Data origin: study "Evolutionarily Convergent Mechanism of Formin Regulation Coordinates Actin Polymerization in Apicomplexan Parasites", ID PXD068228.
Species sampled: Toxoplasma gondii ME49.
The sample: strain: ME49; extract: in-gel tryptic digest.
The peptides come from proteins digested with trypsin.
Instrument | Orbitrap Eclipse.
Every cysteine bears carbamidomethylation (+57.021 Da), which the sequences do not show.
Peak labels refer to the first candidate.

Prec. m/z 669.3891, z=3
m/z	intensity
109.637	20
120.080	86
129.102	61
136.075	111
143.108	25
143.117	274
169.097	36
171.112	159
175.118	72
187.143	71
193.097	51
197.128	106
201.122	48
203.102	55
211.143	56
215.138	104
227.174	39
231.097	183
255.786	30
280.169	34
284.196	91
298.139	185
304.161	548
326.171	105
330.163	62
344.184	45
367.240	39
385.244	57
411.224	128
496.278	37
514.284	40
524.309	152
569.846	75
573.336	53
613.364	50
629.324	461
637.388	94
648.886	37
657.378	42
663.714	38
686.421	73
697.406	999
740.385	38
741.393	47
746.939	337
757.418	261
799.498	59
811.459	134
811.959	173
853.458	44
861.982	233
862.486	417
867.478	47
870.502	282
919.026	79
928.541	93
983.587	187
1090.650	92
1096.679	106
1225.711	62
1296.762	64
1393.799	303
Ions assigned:
| m/z | ion |
|---|---|
| 175.118 | y1 +R |
| 304.161 | y2 +E |
| 629.324 | y5 +PLD |
| 757.418 | y6 +K |
| 870.502 | y7 +L |
| 983.587 | y8 +L |
| 1096.679 | y9 +L |
| 1225.711 | y10 +E |
| 1393.799 | y12 +PA |
| 697.406 | y12++ |
| 746.939 | y13++ +V |
| 811.459 | y14++ +E |
| 861.982 | y15++ +T |
| 171.112 | b2 +GL |
| 284.196 | b3 +L |
| 385.244 | b4 +T |
| 514.284 | b5 +E |
| 740.385 | y6-NH3 |
| 496.278 | b5-H2O |
| 143.117 | a2 |
| 663.714 | p-NH3+++ |
| 169.097 | internal PA |
| 187.143 | internal LT-CO |
| 197.128 | internal VP |
| 203.102 | internal TE-CO |
| 211.143 | internal PL |
| 215.138 | internal LT |
| 227.174 | internal LL |
| 231.097 | internal TE |
| 298.139 | internal PAE |
| 326.171 | internal EVP |
| 330.163 | internal TEV |
| 411.224 | internal PAEL |
| 524.309 | internal PAELL |
| 637.388 | internal PAELLL |
| 811.959 | y14++ iso1 |
| 862.486 | y15++ iso1 |
Leading candidate: GLLTEVPAELLLKPLDER
Certainty: 0.99
Modifications: none; Molecular formula: C91H156N22O28; Calculated monoisotopic mass: 2005.1459 Da; Explained intensity: 83%; Species: Toxoplasma gondii; Measured neutral mass: 2005.145 Da
Apparently also in the isolation window: LSPLELLTSPLR/2 at m/z 669.90, with b2 201.122, y5 573.336, y6 686.421, y7 799.498, y8 928.541